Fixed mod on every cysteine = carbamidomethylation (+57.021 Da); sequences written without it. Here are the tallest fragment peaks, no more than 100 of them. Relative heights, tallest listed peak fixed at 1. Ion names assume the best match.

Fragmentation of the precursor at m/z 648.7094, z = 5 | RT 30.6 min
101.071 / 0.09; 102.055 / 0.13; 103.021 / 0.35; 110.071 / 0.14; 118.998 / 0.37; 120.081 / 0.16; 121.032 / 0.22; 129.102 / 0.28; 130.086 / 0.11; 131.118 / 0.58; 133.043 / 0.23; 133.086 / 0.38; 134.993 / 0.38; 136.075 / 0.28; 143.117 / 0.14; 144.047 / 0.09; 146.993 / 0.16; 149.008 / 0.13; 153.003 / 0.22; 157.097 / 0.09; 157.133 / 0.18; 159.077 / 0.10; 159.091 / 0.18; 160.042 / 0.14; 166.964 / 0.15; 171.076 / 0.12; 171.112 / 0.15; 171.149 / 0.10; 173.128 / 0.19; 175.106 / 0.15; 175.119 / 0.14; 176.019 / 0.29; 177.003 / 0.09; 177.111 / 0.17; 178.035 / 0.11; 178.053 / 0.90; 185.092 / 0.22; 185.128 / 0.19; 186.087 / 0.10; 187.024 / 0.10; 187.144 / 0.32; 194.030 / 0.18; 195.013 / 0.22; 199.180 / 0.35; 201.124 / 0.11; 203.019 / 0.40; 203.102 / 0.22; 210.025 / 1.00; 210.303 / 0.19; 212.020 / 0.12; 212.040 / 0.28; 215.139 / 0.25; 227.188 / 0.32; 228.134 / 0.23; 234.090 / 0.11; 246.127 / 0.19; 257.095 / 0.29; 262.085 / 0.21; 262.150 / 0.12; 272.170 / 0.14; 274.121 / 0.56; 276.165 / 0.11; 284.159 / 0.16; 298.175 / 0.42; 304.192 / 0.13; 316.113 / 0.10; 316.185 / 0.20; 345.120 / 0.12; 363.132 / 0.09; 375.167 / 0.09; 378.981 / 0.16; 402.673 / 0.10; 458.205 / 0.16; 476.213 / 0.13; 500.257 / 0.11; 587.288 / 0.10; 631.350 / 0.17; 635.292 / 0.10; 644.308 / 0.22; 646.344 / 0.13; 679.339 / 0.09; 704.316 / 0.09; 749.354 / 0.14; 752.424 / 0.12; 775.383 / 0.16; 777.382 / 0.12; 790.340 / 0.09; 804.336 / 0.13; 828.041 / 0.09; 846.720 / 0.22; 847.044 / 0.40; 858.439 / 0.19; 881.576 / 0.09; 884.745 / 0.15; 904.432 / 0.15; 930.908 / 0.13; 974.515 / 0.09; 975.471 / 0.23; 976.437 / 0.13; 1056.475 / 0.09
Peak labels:
| m/z | ion |
|---|---|
| 175.119 | y1 |
| 262.150 | y2 |
| 500.257 | y4 |
| 587.288 | y5 |
| 644.308 | y6 |
| 804.336 | y7 |
| 402.673 | y7++ |
| 846.720 | y24+++ |
| 274.121 | b2 |
| 375.167 | b3 |
| 476.213 | b4 |
| 458.205 | b4-H2O |
| 246.127 | a2 |
| 102.055 | E immonium |
| 110.071 | H immonium |
| 133.043 | C(cam) immonium |
Best candidate: ICTTLIGLEEHLNALDRAAGDGDCGSTHSR [90%]
Molecular formula: C131H215N43O49S2; Monoisotopic mass: 3238.5095 Da; Mass error: +0.3 ppm; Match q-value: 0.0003; Protein match: Triokinase/FMN cyclase (Tkfc, Q8VC30); Position in protein: 381-410; Species: Mus musculus; Order taken from the database: I1-C2, G7-D23, T27-H28

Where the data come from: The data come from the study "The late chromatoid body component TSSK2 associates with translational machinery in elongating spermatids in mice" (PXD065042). The sample comes from Mus musculus. The sample: strain: C57BL/6; material: testis lysate; treatment: anti-TSSK2 immunoprecipitation; extract: co-immunoprecipitation on Protein G beads. Cleaved with trypsin. The measurements used Q Exactive HF as the mass spectrometer and HCD for fragmentation.